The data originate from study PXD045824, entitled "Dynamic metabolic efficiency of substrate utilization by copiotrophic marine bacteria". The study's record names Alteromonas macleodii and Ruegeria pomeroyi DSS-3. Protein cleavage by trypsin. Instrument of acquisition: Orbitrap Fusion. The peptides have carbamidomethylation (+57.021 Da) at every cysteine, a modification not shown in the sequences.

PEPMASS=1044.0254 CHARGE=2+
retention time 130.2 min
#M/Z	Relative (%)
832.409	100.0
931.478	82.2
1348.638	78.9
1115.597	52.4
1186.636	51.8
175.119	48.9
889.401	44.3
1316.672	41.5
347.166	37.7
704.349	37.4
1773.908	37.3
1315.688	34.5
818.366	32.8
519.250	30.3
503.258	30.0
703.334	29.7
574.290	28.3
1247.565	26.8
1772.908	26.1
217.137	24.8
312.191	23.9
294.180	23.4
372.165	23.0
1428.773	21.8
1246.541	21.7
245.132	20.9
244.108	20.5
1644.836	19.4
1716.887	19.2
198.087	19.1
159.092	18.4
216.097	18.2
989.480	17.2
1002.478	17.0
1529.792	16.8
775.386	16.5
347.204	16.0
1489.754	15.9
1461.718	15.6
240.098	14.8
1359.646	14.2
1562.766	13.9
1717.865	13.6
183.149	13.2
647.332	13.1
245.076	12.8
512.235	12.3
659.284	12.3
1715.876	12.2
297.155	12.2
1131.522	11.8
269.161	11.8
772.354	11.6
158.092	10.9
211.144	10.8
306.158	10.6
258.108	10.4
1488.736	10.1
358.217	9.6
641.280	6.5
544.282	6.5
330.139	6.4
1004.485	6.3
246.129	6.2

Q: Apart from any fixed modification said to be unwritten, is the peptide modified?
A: No, nothing to report.

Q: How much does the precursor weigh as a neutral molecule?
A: The m/z less the proton mass (1.00728), all multiplied by 2, is 2086.036 Da.

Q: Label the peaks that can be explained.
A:
  832.409 y10
  931.478 y11
  1115.597 y13
  1186.636 y14
  175.119 y1
  704.349 y8
  1315.688 y15
  372.165 b3
  1428.773 y16
  244.108 b2
  1644.836 y18
  1716.887 y19 13C
  159.092 imm(W)
  1529.792 y17
  775.386 y9
  647.332 y7
  659.284 b6
  1715.876 y19
  772.354 b7
  158.092 y1-NH3
  306.158 y2

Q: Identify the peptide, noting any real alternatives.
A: GWQADTLEAAIVGAGGAAAAMR
Certainty: 0.90
Likely also present: MLLADMDSTMIQQECIDELADEAGVGDR, charge 3, m/z 1042.80; its peaks: b2 245.132, y3 347.166, b3 358.217, y5 503.258, b5 544.282, y6 574.290, y7 703.334, y8 818.366, y9 889.401, y10 1002.478, y11 1131.522, y13 1359.646